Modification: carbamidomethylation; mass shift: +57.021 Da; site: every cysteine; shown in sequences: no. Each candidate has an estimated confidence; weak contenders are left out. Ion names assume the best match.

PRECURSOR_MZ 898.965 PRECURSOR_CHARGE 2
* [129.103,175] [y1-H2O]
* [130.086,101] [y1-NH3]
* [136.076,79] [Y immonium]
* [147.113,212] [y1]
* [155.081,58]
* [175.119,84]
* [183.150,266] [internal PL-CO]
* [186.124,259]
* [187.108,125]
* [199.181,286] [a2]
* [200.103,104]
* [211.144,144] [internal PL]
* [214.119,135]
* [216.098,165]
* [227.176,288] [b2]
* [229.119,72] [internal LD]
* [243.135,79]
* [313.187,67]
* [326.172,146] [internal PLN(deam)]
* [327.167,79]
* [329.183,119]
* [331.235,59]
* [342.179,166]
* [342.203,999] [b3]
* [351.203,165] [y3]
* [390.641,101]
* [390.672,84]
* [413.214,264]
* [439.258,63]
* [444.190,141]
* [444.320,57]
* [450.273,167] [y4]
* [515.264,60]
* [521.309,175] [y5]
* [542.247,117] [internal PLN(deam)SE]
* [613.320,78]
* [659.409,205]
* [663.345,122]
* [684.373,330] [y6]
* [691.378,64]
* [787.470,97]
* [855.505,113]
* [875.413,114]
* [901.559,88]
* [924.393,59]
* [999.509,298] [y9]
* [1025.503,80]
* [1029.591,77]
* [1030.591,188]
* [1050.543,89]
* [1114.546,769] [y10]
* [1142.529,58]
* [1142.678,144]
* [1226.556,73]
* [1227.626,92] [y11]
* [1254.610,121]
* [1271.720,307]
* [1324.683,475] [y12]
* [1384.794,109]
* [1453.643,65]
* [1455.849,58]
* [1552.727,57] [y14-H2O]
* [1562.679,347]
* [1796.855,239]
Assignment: ILDMPLN(deam)SEVYAVGFK (0.99)
Modified residues: deamidation on N7 | Chemical formula: C83H129N17O25S | Calculated monoisotopic mass: 1795.9066 Da | Explained intensity: 51% | Bonds covered: 11 of 15 | Protein: ABC transporter, substrate-binding protein, family 3 (FUT82_08315, A0A0B7H0C1) | Protein positions: 217-232 | Stretches of unproven order: S8-V10, G14-F15

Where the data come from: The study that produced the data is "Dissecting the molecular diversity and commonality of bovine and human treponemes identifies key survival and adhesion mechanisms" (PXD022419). Sample details: organism: Treponema phagedenis; material: cell pellet. Digestion of the proteins employed trypsin. Recorded on Q Exactive.